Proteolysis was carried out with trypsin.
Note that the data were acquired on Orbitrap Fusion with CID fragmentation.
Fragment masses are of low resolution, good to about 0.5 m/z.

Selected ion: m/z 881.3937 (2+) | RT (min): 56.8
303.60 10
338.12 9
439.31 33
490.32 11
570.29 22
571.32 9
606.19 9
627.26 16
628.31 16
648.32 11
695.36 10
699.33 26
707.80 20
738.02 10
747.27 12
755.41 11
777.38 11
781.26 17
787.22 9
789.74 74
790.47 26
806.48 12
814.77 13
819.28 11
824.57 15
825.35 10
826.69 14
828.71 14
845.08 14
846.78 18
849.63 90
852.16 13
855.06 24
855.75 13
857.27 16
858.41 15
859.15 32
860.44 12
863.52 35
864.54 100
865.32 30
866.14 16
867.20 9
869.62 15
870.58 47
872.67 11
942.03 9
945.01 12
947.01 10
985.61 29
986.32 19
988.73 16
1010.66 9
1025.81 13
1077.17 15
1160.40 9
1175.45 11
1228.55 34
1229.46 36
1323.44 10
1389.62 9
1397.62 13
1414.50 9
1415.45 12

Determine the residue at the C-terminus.
Arginine, R.

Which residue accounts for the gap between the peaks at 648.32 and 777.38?
A residue mass of 129.04, that of glutamate (E), matches the observed gap of 129.06.

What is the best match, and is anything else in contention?
#1 AIYWNEDDQGMTYR (prob. 99%)

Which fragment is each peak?
y2 at 338.12, y3 at 439.31, y4 at 570.29, y4 isotope at 571.32, y5 at 627.26, b5 at 648.32, y11++ at 707.80, y6 at 755.41, b6 at 777.38, y12++ at 789.74, y7 at 870.58, p-H2O++ at 872.67, y8 at 985.61, b10-NH3 at 1175.45, y10 at 1228.55, b11 at 1323.44, y11-NH3 at 1397.62, y11 at 1414.50